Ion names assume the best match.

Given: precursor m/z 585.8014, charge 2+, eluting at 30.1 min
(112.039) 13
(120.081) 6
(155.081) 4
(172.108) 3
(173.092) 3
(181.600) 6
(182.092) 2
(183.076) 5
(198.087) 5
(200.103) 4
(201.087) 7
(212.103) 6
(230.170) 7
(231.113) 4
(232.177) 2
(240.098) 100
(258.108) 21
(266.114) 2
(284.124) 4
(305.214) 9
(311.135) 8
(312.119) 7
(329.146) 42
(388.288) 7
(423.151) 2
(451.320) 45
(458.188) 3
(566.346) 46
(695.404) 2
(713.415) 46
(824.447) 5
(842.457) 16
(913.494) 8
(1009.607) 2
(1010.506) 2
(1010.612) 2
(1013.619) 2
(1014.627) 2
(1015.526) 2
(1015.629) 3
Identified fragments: 451.320 [y1 +K[TMTpro]] | 566.346 [y2 +D] | 713.415 [y3 +F] | 842.457 [y4 +E] | 913.494 [y5 +A] | 258.108 [b2 +[Acetyl]-SQ] | 329.146 [b3 +A] | 458.188 [b4 +E] | 695.404 [y3-H2O] | 824.447 [y4-H2O] | 240.098 [b2-H2O] | 311.135 [b3-H2O] | 312.119 [b3-NH3] | 172.108 [internal-QA-CO] | 173.092 [internal-AE-CO] | 183.076 [internal-AE-H2O] | 200.103 [internal-QA] | 201.087 [internal-AE] | 120.081 [imm. F] | 305.214 [intact tag]
Peptide: [Acetyl]-SQAEFDK[TMTpro]
ID confidence: very strong, 99%
Could also be: none found
Modifications: acetylation on the N-terminus and a TMTpro tag on K7
Formula: C45[13C]7H80N10[15N]2O18
Calculated monoisotopic mass: 1169.5889 Da
Precursor mass error: -0.6 ppm
Backbone bonds with an ion: 5 of 6
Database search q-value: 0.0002
Protein: Acyl-CoA-binding protein (Dbi, P31786)
Position in protein: 2-8
Species: Mus musculus

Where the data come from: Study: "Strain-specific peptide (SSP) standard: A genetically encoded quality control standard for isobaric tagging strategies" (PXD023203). Sampled organism(s): Mus musculus. Conditions of this sample: material: liver; mixed channels: liver from 8 mouse strains (129S1/SvImJ, A/J, C57BL/6J, CAST/EiJ, NOD/ShiLtJ, NZO/HlLtJ, PWK/PhJ, WSB/EiJ). Proteolysis was carried out with trypsin. Fragment spectra were generated by HCD and measured on Orbitrap Eclipse.